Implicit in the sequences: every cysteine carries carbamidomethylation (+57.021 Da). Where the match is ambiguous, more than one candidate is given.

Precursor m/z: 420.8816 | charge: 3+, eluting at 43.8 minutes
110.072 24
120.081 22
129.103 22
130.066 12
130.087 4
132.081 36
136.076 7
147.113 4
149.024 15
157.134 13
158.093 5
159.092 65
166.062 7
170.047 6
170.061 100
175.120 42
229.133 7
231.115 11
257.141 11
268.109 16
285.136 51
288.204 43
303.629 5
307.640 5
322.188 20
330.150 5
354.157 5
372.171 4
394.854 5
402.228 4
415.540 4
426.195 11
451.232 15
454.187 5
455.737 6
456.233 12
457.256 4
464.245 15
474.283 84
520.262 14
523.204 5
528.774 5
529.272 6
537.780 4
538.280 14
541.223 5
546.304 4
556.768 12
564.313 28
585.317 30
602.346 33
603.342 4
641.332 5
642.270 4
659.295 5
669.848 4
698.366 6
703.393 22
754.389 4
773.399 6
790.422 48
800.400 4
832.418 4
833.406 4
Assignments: {"y_1+ +R": 175.120, "y_2+ +L": 288.204, "y_3+ +W": 474.283, "y_4+ +Q": 602.346, "y_5+ +T": 703.393, "y_6+ +S": 790.422, "y_7++ +H": 464.245, "y_8++ +F": 537.780, "b_5+": 659.295, "b_5++": 330.150, "y_1-NH3+": 158.093, "y_3-NH3+": 457.256, "y_3-NH3++": 229.133, "y_4-NH3+": 585.317, "y_6-NH3+": 773.399, "y_8-H2O++": 528.774, "y_8-NH3++": 529.272, "FH-CO internal": 257.141, "FH internal": 285.136, "FHS-H2O internal": 354.157, "FHS internal": 372.171, "imm H": 110.072, "imm F": 120.081, "imm W": 159.092}
Rank 1: WFHSTQWLR [firm, 99%]
Formula: C61H81N17O13 | Calculated monoisotopic mass: 1259.6200 Da | Precursor mass error: +2.4 ppm | Intensity explained: 54% | Taxon: Homo sapiens | Neutral mass: 1259.623 Da | Order not shown by the fragments: none

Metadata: Species: Homo sapiens. Peptides were produced with trypsin as the protease. How were the ions fragmented? By HCD.